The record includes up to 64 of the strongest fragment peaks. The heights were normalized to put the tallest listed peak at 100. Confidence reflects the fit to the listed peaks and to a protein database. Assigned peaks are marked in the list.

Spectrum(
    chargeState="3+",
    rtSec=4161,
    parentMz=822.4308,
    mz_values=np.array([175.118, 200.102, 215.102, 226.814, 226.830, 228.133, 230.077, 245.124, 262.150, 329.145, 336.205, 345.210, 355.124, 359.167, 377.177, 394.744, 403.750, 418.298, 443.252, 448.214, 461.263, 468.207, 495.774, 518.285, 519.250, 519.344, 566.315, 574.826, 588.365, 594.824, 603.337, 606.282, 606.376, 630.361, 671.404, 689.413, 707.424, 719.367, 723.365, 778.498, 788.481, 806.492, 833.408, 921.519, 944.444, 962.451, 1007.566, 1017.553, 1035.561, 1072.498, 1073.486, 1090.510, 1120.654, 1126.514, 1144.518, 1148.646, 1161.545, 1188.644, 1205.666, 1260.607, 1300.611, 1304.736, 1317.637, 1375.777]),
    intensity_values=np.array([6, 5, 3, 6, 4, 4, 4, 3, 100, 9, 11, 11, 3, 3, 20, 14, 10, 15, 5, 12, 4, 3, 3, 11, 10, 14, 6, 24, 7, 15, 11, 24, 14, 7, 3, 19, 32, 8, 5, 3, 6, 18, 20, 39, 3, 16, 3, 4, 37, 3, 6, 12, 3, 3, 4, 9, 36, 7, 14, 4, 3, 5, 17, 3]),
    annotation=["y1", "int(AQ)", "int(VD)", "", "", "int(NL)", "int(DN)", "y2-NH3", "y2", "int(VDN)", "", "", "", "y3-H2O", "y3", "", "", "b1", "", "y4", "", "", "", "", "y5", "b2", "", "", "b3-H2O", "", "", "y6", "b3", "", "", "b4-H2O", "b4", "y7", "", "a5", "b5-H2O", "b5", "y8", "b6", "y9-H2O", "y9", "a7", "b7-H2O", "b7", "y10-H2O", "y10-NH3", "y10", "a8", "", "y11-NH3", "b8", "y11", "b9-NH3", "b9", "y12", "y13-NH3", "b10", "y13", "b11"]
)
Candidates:
* (+304.21)-LTSTVDNLGVAQENLSAAN(+0.98)SR | firm, 99%
Mass error: -1.0 ppm | Intensity explained: 79% | Cleavages seen: 20 of 20 | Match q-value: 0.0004 | Precursor neutral mass: 2464.271 Da | Residues the ladder does not order: none

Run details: Protease: trypsin. Instrument for these spectra: Orbitrap Fusion Lumos.